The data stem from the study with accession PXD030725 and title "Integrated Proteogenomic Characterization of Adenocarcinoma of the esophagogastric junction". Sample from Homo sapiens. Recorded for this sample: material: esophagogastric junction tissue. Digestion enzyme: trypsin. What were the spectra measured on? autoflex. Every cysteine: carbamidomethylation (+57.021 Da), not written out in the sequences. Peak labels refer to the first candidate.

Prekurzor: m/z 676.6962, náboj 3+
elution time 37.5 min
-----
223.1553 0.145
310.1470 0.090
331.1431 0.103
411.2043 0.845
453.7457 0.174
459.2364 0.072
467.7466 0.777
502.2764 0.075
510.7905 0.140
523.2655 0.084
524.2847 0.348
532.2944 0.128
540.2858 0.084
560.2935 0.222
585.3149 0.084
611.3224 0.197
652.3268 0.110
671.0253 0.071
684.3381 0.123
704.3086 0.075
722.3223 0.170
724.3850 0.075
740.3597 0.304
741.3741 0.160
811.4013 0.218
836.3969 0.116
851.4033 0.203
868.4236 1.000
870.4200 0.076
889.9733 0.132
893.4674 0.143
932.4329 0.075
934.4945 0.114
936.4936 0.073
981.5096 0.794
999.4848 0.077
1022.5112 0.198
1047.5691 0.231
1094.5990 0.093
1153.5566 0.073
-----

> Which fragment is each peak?
540.2858 y4
611.3224 y5 +A
740.3597 y6 +E
811.4013 y7 +A
868.4236 y8 +G
981.5096 y9 +I
1094.5990 y10 +L
560.2935 b5
411.2043 b7^2+ +FN
934.4945 b8 +L
467.7466 b8^2+
1047.5691 b9 +L
524.2847 b9^2+
523.2655 y4-17
851.4033 y8-17
459.2364 b8-17^2+
223.1553 a2
532.2944 a5
671.0253 precursor-17^3+
310.1470 ATH internal

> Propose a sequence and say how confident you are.
HLATHFNLLIGAEAQHQK (secure, 99%)
Apparently also in the isolation window: AQMELQDYVQK/2 at m/z 676.83, with b3 331.1431, y5 652.3268, y7 893.4674, y8 1022.5112, y9 1153.5566